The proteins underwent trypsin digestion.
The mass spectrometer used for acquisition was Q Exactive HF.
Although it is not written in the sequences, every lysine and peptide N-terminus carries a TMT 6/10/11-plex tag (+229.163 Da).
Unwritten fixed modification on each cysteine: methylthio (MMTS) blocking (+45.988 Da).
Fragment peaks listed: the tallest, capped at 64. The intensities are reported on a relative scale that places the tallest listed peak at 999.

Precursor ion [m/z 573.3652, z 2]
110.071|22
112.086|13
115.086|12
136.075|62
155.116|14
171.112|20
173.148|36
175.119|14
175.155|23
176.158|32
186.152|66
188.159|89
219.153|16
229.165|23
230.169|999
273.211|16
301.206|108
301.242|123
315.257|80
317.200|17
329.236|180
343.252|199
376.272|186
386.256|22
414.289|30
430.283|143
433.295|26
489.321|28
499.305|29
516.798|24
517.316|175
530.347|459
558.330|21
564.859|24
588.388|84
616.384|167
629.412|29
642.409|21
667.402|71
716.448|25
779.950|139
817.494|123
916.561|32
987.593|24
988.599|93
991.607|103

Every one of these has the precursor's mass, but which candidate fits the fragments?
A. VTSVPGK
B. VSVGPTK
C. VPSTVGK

Answer: A
How many b and y ions match? 10 for A, 3 for B and 4 for C.

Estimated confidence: almost certain
Fragment ions: 230.169 (intact tag) | 301.242 (a1) | 329.236 (b1) | 376.272 (y1) | 430.283 (b2) | 433.295 (y2) | 489.321 (a3) | 499.305 (b3-H2O) | 517.316 (b3) | 530.347 (y3) | 588.388 (a4) | 616.384 (b4) | 629.412 (y4) | 716.448 (y5) | 817.494 (y6)